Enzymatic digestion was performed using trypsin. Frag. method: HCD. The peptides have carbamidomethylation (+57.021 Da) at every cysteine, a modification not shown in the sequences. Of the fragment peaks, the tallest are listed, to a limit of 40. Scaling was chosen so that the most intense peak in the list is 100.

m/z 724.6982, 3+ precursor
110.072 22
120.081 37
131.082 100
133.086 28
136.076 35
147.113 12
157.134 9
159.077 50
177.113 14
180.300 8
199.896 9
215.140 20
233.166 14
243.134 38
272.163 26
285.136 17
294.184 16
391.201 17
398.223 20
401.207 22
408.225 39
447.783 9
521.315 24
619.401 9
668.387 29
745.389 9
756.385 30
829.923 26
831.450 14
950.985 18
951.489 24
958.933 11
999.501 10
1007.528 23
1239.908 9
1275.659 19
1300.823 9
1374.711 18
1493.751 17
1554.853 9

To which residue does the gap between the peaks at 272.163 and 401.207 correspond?
That is a gap of 129.044, so it matches glutamate (E) (residue mass 129.043).

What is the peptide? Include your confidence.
{"SALEIFHVDQSNYFLNFK": "99%"}

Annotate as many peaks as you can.
147.113: y(1); 294.184: y(2); 408.225: y(3); 521.315: y(4); 668.387: y(5); 831.450: y(6); 756.385: y(12)^2; 829.923: y(13)^2; 950.985: y(15)^2; 1007.528: y(16)^2; 159.077: b(2); 272.163: b(3); 401.207: b(4); 391.201: y(3)-NH3; 1493.751: y(12)-H2O; 131.082: a(2); 215.140: int LE-CO; 243.134: int LE; 285.136: int FH; 398.223: int IFH; 110.072: immonium H; 120.081: immonium F; 136.076: immonium Y; 951.489: y(15)^2+i